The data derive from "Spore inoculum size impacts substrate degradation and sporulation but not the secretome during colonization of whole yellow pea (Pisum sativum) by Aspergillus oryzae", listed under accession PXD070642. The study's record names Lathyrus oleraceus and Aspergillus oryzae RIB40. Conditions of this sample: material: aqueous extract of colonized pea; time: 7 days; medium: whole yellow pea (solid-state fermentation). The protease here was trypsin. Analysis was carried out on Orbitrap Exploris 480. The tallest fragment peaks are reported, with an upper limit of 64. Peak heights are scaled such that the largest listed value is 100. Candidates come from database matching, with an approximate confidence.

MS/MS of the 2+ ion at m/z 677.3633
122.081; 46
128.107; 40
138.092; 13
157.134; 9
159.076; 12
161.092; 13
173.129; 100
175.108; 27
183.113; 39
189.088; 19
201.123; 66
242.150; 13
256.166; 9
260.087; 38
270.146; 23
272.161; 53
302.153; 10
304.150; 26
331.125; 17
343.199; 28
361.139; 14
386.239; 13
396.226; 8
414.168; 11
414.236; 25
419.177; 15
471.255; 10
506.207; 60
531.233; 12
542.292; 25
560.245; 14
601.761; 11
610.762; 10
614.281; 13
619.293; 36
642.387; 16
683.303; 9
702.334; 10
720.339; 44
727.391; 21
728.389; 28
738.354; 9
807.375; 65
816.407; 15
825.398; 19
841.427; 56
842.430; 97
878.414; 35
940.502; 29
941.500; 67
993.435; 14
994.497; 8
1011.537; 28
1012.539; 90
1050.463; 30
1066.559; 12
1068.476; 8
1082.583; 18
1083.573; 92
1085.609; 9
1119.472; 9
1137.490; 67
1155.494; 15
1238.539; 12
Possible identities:
  TGIAAVNSTNHLR	0.99
Formula: C56H96N20O19; Precursor error: -3.0 ppm; Protein's organism: Aspergillus oryzae; Observed mass: 1352.712 Da; Order not shown by the fragments: T1-G2, S8-R13
Annotation: b2 at 159.076 | b3 at 272.161 | b4 at 343.199 | a5 at 386.239 | b5-H2O at 396.226 | b5 at 414.236 | y6 at 727.391 | y7 at 841.427 | y8 at 940.502 | y9-NH3 at 994.497 | y9 at 1011.537 | y10 at 1082.583